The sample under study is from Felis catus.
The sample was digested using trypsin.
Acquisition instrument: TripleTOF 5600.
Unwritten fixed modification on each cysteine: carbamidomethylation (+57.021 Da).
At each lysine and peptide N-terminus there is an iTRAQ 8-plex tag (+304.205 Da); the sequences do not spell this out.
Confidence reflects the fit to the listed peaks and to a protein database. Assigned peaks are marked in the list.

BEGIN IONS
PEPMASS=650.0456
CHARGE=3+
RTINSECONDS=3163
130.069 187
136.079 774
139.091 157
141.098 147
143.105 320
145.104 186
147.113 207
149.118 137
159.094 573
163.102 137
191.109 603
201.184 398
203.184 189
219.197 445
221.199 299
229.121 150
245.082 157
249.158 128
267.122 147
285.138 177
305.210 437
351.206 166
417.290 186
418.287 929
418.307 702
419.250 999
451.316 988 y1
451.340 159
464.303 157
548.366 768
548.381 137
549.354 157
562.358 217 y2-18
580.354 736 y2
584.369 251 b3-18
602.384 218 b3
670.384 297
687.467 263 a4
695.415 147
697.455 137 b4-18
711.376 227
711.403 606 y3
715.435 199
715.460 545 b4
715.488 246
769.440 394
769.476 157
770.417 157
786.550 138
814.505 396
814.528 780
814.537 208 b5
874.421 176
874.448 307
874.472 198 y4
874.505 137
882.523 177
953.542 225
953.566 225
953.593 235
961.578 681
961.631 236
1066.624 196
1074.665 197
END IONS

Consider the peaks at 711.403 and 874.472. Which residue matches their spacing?
Here the gap is 163.069, a match for tyrosine (Y) with its residue mass of 163.063.

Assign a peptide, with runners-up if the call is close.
{"LPSLVFLYMEK": "99%"}

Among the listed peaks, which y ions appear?
y1, y2, y3 and y4.

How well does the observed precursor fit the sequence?
Theoretical m/z 650.0528; mass error -11.0 ppm.